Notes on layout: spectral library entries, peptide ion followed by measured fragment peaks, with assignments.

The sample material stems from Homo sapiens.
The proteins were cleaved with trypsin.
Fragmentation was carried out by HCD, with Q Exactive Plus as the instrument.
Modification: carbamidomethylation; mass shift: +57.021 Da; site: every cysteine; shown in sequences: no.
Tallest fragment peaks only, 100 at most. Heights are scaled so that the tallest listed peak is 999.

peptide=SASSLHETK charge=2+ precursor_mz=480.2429
-----
67.349 | 86
67.353 | 242
70.066 | 257
72.082 | 57
84.045 | 53 "imm(E-H2O)"
84.081 | 478 "imm(K-NH3)"
86.097 | 254 "imm(L/I)"
87.056 | 75
101.072 | 70
102.055 | 69 "imm(E)"
105.869 | 49
110.072 | 225 "imm(H)"
129.102 | 576 "y1-H2O"
130.086 | 49 "y1-NH3"
131.082 | 999 "a2"
147.113 | 219 "y1"
159.077 | 473 "b2"
175.119 | 130
248.160 | 53 "y2"
267.108 | 54 "int(HE)"
279.047 | 48
303.214 | 49
359.190 | 85 "y3-H2O"
514.260 | 60 "y4"
629.354 | 66
714.370 | 88 "y6"
731.719 | 162
801.416 | 324 "y7"
802.407 | 173
-----
Certainty: 99%

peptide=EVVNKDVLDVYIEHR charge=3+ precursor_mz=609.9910
-----
127.086 | 63
129.102 | 962
130.086 | 312
131.081 | 646
136.075 | 999 "imm(Y)"
143.117 | 70
147.113 | 689
155.081 | 64
157.133 | 120
158.092 | 71 "y1-NH3"
159.076 | 576
159.089 | 83
168.077 | 97
169.097 | 82
171.112 | 79
175.118 | 497 "y1"
183.112 | 240
186.088 | 84
186.123 | 535
187.108 | 94
197.128 | 84
199.107 | 93
199.180 | 94
201.123 | 753 "a2"
207.113 | 65
214.118 | 283
215.140 | 67
216.097 | 111
226.118 | 77
227.102 | 366
229.119 | 356 "b2"
244.129 | 75
248.160 | 80
249.160 | 100
260.197 | 218
267.108 | 67
273.119 | 664
277.156 | 67 "b5-NH3 2+"
284.123 | 238
294.182 | 87
312.179 | 500 "y2"
344.193 | 225
355.161 | 285
358.171 | 67 "int(NKD)"
359.690 | 81
441.220 | 455 "y3"
443.213 | 66 "int(DVLD)"
452.177 | 90
456.319 | 453
464.271 | 113
466.260 | 66
467.244 | 77
477.267 | 196
508.287 | 88
533.288 | 269
549.361 | 350
550.259 | 66
554.304 | 590 "y4"
577.355 | 938
600.801 | 205
601.312 | 313
601.824 | 98
603.391 | 115
604.388 | 259
637.334 | 318
640.328 | 368
666.377 | 235
667.335 | 114 "b6-H2O"
685.348 | 85 "b6"
717.364 | 737 "y5"
730.904 | 90
731.401 | 108
732.110 | 66
732.430 | 98
733.432 | 243
753.412 | 382
766.409 | 197 "b7-H2O"
784.419 | 232 "b7"
785.411 | 72
803.451 | 213
807.434 | 300
816.435 | 208 "y6"
846.468 | 315
847.473 | 870
900.474 | 122
926.477 | 70
931.481 | 339
933.484 | 256
946.549 | 215
993.477 | 74
1011.523 | 77
1012.528 | 119 "b9"
1034.532 | 74
1044.552 | 113 "y8"
1060.580 | 220
1078.565 | 72
1091.552 | 200
1142.572 | 86
1143.632 | 73 "y9"
1157.579 | 87
-----
Certainty: 99%

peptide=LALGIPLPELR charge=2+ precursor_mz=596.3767
-----
84.045 | 39 "imm(E-H2O)"
84.081 | 65
86.097 | 858 "imm(L/I)"
87.056 | 11
101.071 | 27
102.055 | 24 "imm(E)"
104.053 | 22
110.071 | 69
115.050 | 19
120.081 | 102
129.102 | 105
130.066 | 27
136.076 | 176
143.117 | 51 "int(LG-CO)"
147.114 | 16
157.061 | 21
157.133 | 105 "a2"
159.091 | 54
171.113 | 37 "int(LG)"
173.128 | 11
175.119 | 105 "y1"
183.149 | 45 "int(IP-CO)"
185.055 | 10
185.128 | 248 "b2"
197.128 | 23
200.139 | 10
201.124 | 21
202.082 | 60
211.144 | 39 "int(IP)"
215.138 | 11
225.196 | 31
227.175 | 12
240.134 | 17
242.113 | 10
242.150 | 115 "int(ALG)"
253.190 | 92
256.203 | 26
284.197 | 119 "int(LGI)"
288.203 | 74 "y2"
298.212 | 45 "b3"
310.211 | 44
327.239 | 146 "a4"
355.233 | 322 "b4"
362.720 | 41 "y6 2+"
366.275 | 22
423.298 | 31
440.323 | 102 "a5"
468.316 | 25 "b5"
497.271 | 37 "y4-NH3"
514.297 | 73 "y4"
545.317 | 25
724.434 | 999 "y6"
731.984 | 11
837.526 | 34
894.538 | 117 "y8"
902.523 | 46
903.520 | 47
1007.613 | 31
-----
Certainty: 99%